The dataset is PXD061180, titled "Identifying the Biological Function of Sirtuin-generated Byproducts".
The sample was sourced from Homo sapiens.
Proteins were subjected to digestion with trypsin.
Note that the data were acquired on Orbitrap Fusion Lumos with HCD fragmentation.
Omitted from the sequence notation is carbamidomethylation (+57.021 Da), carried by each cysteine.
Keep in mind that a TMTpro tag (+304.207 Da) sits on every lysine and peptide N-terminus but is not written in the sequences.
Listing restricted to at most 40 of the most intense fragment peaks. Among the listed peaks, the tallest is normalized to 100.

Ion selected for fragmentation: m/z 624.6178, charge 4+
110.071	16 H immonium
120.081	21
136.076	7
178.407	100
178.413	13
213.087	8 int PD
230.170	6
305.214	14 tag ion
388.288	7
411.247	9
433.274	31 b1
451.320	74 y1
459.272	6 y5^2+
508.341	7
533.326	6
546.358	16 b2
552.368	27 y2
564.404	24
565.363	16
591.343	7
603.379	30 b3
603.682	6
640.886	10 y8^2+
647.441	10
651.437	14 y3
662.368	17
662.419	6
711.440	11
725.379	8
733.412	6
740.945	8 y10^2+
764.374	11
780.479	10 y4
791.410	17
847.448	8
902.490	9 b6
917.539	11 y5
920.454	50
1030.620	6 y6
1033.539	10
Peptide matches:
- QLGPDSLTVHLIHEVTK (prob. 0.99)
Modified residues: only the fixed ones
Elemental formula: C100[13C]14H189N25[15N]4O32
Error: +0.7 ppm
Cleavages seen: 12 of 16
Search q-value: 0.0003
Protein: Neutral alpha-glucosidase AB (GANAB, Q14697)
Protein positions: 68-84
Protein's organism: Homo sapiens
Precursor neutral mass: 2494.442 Da
Peptide ends: one end was not made by the enzyme